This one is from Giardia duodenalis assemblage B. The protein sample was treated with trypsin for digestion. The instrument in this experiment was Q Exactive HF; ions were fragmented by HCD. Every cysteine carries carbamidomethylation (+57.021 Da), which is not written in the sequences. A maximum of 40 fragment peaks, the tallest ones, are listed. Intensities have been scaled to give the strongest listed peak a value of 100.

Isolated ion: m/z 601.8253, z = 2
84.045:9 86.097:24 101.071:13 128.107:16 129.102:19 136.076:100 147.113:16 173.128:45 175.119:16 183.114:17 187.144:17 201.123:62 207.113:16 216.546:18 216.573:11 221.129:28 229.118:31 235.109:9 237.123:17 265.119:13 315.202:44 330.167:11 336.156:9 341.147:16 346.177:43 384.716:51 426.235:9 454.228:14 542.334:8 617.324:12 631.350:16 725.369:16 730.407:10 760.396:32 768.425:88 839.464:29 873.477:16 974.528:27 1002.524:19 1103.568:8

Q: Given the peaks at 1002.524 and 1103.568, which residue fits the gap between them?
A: gap=101.044; residue=threonine (T); residue mass=101.048

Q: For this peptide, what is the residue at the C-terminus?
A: Lysine (K).

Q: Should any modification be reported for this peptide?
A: No, none.

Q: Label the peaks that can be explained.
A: 136.076 -> imm. Y, 768.425 -> y7, 201.123 -> b2, 384.716 -> y7++, 173.128 -> a2, 315.202 -> y3, 346.177 -> b3-H2O, 839.464 -> y8, 86.097 -> imm. L/I, 129.102 -> y1-H2O, 1002.524 -> y9, 237.123 -> TY-CO internal, 183.114 -> b2-H2O, 341.147 -> PEN internal, 207.113 -> YA-CO internal, 147.113 -> y1, 454.228 -> PENL internal, 265.119 -> TY internal, 336.156 -> TYA internal, 235.109 -> YA internal, 84.045 -> imm. E-H2O, 542.334 -> y5, 1103.568 -> y10

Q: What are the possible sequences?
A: VTYAPENLPAK - very strong
Likely interfering peptide: VETLEQQISR/2 at m/z 601.82, with 175.119 -> y1, 229.118 -> b2, 330.167 -> b3, 631.350 -> y5, 760.396 -> y6, 873.477 -> y7, 974.528 -> y8